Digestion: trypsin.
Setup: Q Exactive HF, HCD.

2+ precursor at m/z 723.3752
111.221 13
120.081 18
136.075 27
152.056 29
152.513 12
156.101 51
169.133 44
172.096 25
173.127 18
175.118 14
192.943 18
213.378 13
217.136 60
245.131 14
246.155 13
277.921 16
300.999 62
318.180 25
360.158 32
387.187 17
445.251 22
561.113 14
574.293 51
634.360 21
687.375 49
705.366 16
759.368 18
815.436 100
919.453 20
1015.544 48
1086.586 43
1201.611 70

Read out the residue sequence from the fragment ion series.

The neutral mass of the precursor (m/z 723.3752, 2+) is 1444.736 Da.

Start at 19.018 (water plus a proton) and follow the y series from the C-terminus:
y1 175.118: +156.100 = R
y2 246.155: +71.037 = A
y4 445.251: +199.096 = maybe A + Q; order not shown
y5 574.293: +129.042 = E
y6 687.375: +113.082 = L/I
y7 815.436: +128.061 = Q
y ion 1015.544: +200.108 = maybe L/I + S, or T + V; order not shown
y ion 1086.586: +71.042 = A
y ion 1201.611: +115.025 = D
Spacing between the final y ion and MH+: 244.13 = maybe F + P, or L/I + M; order not shown

We read the b series from the N-terminus, starting from a proton (1.007):
b2 245.131: +244.124 = maybe F + P, or L/I + M; order not shown
b3 360.158: +115.027 = D
b ion 759.368: +399.210 = unidentified residues

Sequence with mass gaps: <244.124>DA<200.108>QLE<199.096>AR. Mass does not tell L from I, so L stands for either.

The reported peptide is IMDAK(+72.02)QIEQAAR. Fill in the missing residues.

244.124 = IM (calculated 244.125)
200.108 = K(+72.02) (calculated 200.116)
199.096 = QA (calculated 199.096)
Whole peptide: calculated 1444.734 Da, measured 1444.736.

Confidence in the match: highly likely
Peak assignments: 175.118 -> y1, 217.136 -> a2, 245.131 -> b2, 246.155 -> y2, 360.158 -> b3, 387.187 -> internal-DAK(+72.02), 445.251 -> y4, 574.293 -> y5, 687.375 -> y6, 759.368 -> b6, 815.436 -> y7, 1015.544 -> y8, 1086.586 -> y9, 1201.611 -> y10